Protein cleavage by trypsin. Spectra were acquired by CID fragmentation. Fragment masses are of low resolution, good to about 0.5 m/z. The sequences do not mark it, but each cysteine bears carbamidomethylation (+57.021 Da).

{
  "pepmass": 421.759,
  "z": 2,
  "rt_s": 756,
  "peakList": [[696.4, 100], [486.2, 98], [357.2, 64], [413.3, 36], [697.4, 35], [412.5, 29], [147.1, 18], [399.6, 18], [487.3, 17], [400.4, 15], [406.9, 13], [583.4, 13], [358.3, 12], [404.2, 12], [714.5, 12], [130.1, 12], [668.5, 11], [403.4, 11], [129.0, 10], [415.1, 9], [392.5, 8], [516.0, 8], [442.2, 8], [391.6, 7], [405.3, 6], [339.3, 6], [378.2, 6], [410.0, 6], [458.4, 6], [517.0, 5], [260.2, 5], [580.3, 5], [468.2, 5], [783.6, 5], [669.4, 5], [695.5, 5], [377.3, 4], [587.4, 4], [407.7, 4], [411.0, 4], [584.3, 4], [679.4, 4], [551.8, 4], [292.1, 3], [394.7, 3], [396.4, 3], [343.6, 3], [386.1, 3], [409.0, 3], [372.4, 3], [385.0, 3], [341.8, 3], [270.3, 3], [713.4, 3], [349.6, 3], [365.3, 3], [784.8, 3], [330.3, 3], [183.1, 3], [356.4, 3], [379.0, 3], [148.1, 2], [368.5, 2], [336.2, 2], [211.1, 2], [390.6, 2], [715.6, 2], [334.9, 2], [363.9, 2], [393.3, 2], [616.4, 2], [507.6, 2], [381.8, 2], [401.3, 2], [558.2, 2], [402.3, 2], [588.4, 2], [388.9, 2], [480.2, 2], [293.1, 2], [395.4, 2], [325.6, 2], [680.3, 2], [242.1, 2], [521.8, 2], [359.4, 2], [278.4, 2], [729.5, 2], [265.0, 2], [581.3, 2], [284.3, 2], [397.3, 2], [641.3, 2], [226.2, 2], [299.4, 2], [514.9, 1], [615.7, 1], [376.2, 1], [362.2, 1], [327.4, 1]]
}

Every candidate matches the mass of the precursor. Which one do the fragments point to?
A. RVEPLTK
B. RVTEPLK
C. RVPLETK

(B)
For the b and y ions, the match counts are 7 for A, 9 for B and 5 for C.

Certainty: very high, 98%
Fragment assignments: y1 147.1, y2 260.2, y4 486.2, y5 587.4, b5 583.4, b6 696.4, y1-NH3 130.1, b6-NH3 679.4, y1-H2O or a1 129.0, y3 or b3 357.2, prec-H2O++ 412.5, y4 13C 487.3, b5 13C 584.3, y5 13C 588.4, b6-NH3 13C 680.3, b6 13C 697.4